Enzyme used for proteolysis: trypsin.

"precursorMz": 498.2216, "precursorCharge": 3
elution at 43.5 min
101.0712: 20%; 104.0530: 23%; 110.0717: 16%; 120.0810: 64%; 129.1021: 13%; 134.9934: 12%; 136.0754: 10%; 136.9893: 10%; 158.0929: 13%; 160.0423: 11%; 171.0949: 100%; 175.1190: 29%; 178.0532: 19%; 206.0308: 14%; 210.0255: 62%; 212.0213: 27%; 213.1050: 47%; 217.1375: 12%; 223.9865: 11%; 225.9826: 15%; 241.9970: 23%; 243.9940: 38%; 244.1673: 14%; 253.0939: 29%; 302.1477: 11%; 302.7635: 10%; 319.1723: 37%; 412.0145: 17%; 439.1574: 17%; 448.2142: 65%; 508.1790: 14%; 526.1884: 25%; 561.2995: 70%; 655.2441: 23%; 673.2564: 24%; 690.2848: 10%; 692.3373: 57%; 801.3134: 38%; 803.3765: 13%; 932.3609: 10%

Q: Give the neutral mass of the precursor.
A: 1491.643 Da, calculated as (m/z − 1.00728) × 3.

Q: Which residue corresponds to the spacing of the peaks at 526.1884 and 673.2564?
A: Gap 147.0680: phenylalanine (F), residue mass 147.0684.

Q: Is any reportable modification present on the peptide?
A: No, none to report.

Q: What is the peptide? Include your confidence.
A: DHGESFQMLESGR
Confidence: very strong, 99%
Not ruled out: none

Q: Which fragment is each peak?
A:
| m/z | ion |
|---|---|
| 561.2995 | y5 |
| 448.2142 | y4 |
| 120.0810 | imm(F) |
| 692.3373 | y6 |
| 801.3134 | b7 |
| 319.1723 | y3 |
| 175.1190 | y1 |
| 253.0939 | b2 |
| 526.1884 | b5 |
| 673.2564 | b6 |
| 104.0530 | imm(M) |
| 655.2441 | b6-18 |
| 101.0712 | imm(Q) |
| 439.1574 | b4 |
| 110.0717 | imm(H) |
| 508.1790 | b5-18 |
| 803.3765 | y7-17 |
| 158.0929 | y1-17 |
| 302.1477 | y3-17 |
| 932.3609 | b8 |

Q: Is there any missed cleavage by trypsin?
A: Zero.

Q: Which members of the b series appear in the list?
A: b2, b4, b5, b6, b7 and b8.

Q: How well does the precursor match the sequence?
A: theoretical_mz=498.2210; error=+1.2 ppm.